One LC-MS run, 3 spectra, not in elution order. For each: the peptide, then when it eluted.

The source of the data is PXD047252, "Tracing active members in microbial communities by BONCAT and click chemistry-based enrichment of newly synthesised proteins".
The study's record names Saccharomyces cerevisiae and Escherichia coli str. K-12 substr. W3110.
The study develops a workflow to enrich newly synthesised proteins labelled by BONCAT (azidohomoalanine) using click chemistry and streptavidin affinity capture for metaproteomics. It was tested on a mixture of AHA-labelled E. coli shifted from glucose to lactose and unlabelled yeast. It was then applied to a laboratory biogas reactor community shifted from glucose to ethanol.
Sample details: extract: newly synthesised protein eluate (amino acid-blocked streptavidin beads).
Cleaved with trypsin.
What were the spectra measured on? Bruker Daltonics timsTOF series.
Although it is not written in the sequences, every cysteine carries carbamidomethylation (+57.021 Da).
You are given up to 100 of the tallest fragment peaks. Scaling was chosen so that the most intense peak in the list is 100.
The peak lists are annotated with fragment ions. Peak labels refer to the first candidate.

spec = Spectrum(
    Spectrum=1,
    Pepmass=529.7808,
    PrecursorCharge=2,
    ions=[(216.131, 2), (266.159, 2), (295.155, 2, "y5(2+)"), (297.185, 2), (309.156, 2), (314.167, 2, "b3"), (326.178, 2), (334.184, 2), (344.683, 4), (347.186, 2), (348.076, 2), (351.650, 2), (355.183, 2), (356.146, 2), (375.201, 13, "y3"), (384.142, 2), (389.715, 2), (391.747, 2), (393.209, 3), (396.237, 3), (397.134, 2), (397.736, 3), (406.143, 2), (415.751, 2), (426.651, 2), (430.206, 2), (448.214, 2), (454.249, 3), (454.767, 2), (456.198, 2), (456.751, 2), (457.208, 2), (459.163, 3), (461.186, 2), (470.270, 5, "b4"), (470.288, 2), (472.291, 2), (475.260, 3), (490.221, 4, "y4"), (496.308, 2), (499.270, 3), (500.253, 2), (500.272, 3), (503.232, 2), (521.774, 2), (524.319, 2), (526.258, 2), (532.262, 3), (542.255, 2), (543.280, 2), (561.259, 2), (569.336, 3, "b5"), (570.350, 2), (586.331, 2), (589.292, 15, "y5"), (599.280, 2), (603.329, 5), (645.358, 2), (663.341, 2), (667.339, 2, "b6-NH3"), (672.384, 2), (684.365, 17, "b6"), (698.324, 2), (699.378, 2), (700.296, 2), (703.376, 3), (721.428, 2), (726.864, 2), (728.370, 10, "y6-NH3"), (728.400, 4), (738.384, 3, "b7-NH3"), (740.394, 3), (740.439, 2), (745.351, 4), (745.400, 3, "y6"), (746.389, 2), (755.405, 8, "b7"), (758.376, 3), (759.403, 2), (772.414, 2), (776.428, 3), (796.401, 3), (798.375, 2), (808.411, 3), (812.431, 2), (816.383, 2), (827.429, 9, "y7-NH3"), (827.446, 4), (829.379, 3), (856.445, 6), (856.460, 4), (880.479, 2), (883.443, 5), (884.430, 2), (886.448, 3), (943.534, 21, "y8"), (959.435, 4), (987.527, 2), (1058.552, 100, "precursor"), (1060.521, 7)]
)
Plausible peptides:
1. DVVRVDAER	99%
Eluted at 17.0 min

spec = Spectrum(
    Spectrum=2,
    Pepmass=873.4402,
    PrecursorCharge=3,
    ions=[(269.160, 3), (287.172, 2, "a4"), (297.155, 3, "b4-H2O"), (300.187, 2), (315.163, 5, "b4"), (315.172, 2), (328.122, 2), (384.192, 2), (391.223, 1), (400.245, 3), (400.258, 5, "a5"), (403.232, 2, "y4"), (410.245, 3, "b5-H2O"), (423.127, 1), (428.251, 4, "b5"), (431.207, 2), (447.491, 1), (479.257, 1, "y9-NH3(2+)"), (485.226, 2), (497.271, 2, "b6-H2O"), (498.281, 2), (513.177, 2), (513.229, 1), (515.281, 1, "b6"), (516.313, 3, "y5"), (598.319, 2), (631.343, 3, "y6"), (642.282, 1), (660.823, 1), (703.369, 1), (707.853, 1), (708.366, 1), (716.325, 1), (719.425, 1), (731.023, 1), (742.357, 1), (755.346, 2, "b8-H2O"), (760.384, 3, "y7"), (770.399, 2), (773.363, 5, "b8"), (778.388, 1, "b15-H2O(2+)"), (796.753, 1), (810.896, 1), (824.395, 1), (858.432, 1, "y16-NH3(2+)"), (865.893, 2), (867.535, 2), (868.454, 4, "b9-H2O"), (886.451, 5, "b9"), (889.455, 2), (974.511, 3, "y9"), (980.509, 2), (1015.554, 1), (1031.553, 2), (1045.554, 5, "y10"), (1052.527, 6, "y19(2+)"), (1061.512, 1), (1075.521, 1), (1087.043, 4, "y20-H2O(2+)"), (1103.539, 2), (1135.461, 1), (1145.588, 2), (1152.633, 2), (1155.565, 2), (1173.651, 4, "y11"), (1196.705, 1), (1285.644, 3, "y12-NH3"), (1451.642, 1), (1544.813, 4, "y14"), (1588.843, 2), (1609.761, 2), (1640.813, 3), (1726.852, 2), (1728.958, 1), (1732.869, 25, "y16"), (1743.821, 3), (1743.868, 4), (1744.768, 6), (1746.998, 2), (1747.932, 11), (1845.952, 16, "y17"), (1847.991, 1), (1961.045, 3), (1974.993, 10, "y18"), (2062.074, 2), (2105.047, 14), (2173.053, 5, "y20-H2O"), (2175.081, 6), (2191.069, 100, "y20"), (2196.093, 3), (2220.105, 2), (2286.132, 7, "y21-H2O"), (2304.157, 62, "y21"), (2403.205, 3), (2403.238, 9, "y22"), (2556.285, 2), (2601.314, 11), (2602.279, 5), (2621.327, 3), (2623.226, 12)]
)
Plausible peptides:
1. GGTVISEEIGMELEKATLEDLGQAK	99%
Eluted at 46.9 min

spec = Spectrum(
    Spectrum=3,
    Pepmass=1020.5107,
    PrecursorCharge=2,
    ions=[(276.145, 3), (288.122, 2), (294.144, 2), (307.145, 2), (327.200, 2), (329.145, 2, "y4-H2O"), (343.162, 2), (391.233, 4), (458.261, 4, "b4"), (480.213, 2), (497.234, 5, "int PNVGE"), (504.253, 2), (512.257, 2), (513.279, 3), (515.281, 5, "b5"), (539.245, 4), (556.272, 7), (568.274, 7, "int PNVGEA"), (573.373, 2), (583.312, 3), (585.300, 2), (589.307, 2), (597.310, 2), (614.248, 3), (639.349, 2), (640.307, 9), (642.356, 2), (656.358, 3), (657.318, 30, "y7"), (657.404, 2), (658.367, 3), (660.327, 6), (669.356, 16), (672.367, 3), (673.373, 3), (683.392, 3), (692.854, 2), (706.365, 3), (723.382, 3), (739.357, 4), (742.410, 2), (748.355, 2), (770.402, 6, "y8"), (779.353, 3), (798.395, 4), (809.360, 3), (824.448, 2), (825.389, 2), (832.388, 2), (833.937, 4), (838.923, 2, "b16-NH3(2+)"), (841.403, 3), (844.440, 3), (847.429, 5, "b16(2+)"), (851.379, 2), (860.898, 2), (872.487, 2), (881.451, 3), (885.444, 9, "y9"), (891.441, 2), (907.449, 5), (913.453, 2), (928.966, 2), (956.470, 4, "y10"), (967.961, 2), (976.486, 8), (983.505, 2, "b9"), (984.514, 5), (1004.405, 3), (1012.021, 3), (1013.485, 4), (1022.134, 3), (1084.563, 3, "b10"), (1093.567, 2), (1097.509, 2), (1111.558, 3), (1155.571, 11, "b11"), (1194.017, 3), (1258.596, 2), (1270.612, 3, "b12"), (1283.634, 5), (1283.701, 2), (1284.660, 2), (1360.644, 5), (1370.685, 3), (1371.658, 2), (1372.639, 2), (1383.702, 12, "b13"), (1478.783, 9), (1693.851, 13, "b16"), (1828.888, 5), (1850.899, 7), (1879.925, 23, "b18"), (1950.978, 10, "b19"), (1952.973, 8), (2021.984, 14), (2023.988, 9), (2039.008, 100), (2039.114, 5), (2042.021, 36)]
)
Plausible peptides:
1. DTKLGPEEITADIPNVGEAA	99%
Eluted at 42.9 min